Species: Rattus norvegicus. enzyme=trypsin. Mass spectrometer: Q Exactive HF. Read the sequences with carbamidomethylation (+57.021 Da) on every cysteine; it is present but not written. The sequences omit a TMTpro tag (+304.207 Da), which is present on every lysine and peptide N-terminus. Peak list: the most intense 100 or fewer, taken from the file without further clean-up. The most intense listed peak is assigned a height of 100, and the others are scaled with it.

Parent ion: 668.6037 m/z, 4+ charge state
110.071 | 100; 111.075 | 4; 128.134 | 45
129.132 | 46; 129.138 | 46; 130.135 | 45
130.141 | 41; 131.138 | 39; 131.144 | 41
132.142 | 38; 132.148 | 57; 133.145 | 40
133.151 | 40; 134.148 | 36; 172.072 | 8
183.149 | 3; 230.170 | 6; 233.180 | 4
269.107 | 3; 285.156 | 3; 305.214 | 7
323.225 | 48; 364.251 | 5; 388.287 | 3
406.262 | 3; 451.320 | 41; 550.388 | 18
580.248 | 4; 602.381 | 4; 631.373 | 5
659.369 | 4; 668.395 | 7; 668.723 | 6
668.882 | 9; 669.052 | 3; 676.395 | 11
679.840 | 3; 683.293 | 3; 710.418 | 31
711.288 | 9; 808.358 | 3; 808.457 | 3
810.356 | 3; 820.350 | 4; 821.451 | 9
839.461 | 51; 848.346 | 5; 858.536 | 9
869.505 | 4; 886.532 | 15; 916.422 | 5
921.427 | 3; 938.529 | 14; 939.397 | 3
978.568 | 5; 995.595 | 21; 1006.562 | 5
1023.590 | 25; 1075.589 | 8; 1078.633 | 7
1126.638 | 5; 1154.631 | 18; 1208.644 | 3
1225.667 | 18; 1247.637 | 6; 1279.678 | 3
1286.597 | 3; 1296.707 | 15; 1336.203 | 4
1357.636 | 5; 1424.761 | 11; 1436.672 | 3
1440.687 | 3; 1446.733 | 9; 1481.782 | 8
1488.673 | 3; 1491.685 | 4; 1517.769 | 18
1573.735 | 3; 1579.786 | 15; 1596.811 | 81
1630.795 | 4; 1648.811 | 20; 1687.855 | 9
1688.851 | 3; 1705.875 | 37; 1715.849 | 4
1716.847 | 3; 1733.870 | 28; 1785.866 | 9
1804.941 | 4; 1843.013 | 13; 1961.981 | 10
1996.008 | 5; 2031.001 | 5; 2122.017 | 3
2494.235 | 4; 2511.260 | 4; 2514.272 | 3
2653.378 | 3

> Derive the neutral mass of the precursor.
Evaluating 4 × (m/z − 1.00728) gives 2670.386 Da.

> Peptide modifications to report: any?
No, none to report.

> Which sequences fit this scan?
NGLSPLHMAAQGDHVECVK [99%]

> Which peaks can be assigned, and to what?
110.071: immonium H, 111.075: immonium H+i, 128.134: reporter ion, 129.132: reporter ion, 129.138: reporter ion, 130.135: reporter ion, 130.141: reporter ion, 131.138: reporter ion, 131.144: reporter ion, 132.142: reporter ion, 132.148: reporter ion, 133.145: reporter ion, 133.151: reporter ion, 134.148: reporter ion, 269.107: int. HM, 305.214: tag ion, 451.320: y1, 550.388: y2, 659.369: b4-17, 676.395: b4, 679.840: y9-17^2, 710.418: y3, 821.451: y4-18, 839.461: y4, 858.536: a6, 869.505: b6-17, 886.532: b6, 938.529: y5, 995.595: a7, 1006.562: b7-17, 1023.590: b7, 1075.589: y6, 1126.638: a8, 1154.631: b8, 1208.644: b9-17, 1225.667: b9, 1247.637: y8, 1279.678: b10-17, 1296.707: b10, 1336.203: precursor^2, 1424.761: b11, 1446.733: y10, 1481.782: b12, 1517.769: y11, 1579.786: b13-17, 1596.811: b13, 1630.795: y12-18, 1648.811: y12, 1705.875: a14, 1715.849: b14-18, 1716.847: b14-18+i, 1733.870: b14, 1785.866: y13, 1961.981: b16, 1996.008: y15, 2122.017: b17

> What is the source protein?
Ankyrin 2 (Ank2, F1M5N3), residues 327 to 345; it is shared, with other genes numbering 1.